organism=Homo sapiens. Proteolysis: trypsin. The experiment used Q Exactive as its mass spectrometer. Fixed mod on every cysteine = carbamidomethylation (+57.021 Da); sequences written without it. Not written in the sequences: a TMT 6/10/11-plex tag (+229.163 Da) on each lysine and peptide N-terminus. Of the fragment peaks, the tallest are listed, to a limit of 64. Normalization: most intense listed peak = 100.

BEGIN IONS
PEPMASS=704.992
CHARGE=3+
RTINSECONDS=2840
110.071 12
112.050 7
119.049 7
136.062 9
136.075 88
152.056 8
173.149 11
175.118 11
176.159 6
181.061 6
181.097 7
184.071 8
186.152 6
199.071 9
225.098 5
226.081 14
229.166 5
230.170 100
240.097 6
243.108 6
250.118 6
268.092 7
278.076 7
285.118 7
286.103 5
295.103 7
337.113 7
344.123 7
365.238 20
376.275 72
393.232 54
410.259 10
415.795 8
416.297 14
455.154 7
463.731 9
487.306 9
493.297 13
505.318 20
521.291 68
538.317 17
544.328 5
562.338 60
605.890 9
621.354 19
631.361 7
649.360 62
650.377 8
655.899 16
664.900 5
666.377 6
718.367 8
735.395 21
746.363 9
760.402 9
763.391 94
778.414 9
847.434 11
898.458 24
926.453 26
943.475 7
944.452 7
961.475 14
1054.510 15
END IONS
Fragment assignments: {"y1 +K": 376.28, "y2 +E": 505.32, "y3 +G": 562.34, "y5 +ES": 778.41, "b1 +Y": 393.23, "b2 +Q": 521.29, "b4 +QN": 763.39, "b5 +Y": 926.45, "b6 +Q": 1054.51, "y2-H2O": 487.31, "y3-H2O": 544.33, "y4-H2O": 631.36, "y5-H2O": 760.40, "y6-H3PO4": 847.43, "y7-H3PO4": 961.48, "b4-NH3": 746.36, "a1": 365.24, "a2": 493.30, "a3": 621.35, "a4": 735.40, "a5": 898.46, "internal QN": 243.11, "imm. Y": 136.08, "tag ion": 230.17}
Proposed peptide: YQQNYQNS[Phospho]ESGEK, favoured, 75%; or YQQNYQNSES[Phospho]GEK, outside chance, 25%
Same sequence; the site is what is uncertain.
Protein's organism: Homo sapiens | Measured neutral mass: 2111.954 Da